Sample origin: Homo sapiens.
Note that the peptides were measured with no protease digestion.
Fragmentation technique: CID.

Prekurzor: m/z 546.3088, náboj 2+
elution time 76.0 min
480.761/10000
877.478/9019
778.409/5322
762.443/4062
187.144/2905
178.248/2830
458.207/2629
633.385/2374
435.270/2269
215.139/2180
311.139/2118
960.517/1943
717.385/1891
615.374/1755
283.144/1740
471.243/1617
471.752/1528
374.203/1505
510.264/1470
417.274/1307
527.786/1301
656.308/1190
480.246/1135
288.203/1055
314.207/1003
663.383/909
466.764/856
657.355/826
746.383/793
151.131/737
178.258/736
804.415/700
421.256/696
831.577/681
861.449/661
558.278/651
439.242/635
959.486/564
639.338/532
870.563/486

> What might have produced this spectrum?
TLVDEVFRI
Est. probability: 99%
Alternatives: -

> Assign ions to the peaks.
288.203	y2
435.270	y3
663.383	y5
778.409	y6
877.478	y7
439.242	y7 2+
215.139	b2
314.207	b3
558.278	b5
804.415	b7
960.517	b8
480.761	b8 2+
639.338	b6-H2O
471.752	b8-H2O 2+
187.144	a2

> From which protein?
Replication protein A 32 kDa subunit (RPA2, P15927), residues 58 to 66.

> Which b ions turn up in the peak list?
b2, b3, b5, b7 and b8.

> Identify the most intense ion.
The ion observed at m/z 480.761 is b8 2+. It represents the first 8 residues (TLVDEVFR), charge 2+.